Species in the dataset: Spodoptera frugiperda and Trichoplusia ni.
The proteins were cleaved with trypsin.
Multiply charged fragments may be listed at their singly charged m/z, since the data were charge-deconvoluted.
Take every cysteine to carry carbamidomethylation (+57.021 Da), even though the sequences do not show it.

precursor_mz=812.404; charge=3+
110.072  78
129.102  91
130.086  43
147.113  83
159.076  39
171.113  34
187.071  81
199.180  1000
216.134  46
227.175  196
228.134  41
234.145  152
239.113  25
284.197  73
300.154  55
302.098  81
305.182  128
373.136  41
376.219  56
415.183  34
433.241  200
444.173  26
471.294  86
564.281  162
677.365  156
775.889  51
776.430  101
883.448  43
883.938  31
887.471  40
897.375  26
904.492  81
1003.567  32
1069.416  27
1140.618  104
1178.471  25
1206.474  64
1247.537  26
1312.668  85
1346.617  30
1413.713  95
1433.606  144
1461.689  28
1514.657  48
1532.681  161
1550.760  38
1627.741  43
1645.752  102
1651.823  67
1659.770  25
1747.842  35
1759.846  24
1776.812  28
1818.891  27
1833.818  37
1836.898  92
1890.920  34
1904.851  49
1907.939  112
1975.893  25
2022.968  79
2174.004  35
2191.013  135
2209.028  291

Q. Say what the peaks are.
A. 110.072 -> immonium H, 129.102 -> y1-18, 130.086 -> y1-17, 147.113 -> y1, 159.076 -> int. TG, 171.113 -> int. IG, 187.071 -> int. GE, 199.180 -> a2, 216.134 -> y2-18, 227.175 -> b2, 228.134 -> int. VQ, 234.145 -> y2, 239.113 -> int. TH, 284.197 -> b3, 300.154 -> int. IGE, 302.098 -> int. GED, 305.182 -> y3, 373.136 -> int. GEDA, 376.219 -> y4, 415.183 -> int. IGED, 433.241 -> y5, 564.281 -> y6, 677.365 -> y7, 775.889 -> y15^2, 776.430 -> y8, 887.471 -> y9-17, 904.492 -> y9, 1003.567 -> y10, 1140.618 -> y11, 1312.668 -> y13, 1413.713 -> y14, 1651.823 -> y16, 1659.770 -> b16, 1747.842 -> y17-18, 1818.891 -> y18-18, 1836.898 -> y18, 1890.920 -> y19-17, 1907.939 -> y19, 2022.968 -> y20, 2191.013 -> y22-18, 2209.028 -> y22

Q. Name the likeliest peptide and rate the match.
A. LIGEDAANTHTGDHVQVLMGAASK (99%)

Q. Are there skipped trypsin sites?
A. Missed sites: 0.

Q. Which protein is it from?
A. Uncharacterized protein LOC118278690 isoform X3 (LOC118278690, A0A9R0E5I5, Spodoptera frugiperda), residues 516 to 539.